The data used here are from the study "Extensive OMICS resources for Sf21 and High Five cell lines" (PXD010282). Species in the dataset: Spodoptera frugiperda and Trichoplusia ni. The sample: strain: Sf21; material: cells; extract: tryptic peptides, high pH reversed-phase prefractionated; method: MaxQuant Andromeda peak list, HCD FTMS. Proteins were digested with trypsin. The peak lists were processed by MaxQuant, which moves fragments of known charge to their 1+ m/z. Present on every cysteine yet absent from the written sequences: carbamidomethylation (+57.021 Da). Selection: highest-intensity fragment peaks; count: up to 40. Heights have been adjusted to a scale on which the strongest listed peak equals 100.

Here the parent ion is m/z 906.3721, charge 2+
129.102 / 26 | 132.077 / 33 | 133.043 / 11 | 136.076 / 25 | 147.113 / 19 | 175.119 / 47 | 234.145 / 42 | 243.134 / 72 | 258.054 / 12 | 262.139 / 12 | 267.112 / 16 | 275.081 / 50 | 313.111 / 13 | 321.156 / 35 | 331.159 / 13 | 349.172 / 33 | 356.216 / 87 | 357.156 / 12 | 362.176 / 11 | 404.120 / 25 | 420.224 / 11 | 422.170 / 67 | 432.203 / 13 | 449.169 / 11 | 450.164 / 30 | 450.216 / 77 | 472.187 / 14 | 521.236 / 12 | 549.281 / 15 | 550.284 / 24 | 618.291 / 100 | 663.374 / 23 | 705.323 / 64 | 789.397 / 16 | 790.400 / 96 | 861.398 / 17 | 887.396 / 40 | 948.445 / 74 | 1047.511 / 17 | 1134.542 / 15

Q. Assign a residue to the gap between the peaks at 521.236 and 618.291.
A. The two peaks differ by 97.055; this matches proline (P), residue mass 97.053.

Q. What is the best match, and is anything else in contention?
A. {"NCECNSVGSVSPVCDK": 0.99}

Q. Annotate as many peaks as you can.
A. y5 at 618.291, y9 at 948.445, y3 at 422.170, y6 at 705.323, b2 at 275.081, y1-18 at 129.102, b3 at 404.120, y1 at 147.113, y10 at 1047.511, y11 at 1134.542, int PVCD at 472.187, int SVGS at 331.159, b2-17 at 258.054, y2 at 262.139, y4 at 521.236, int PVC at 357.156, imm C(cam) at 133.043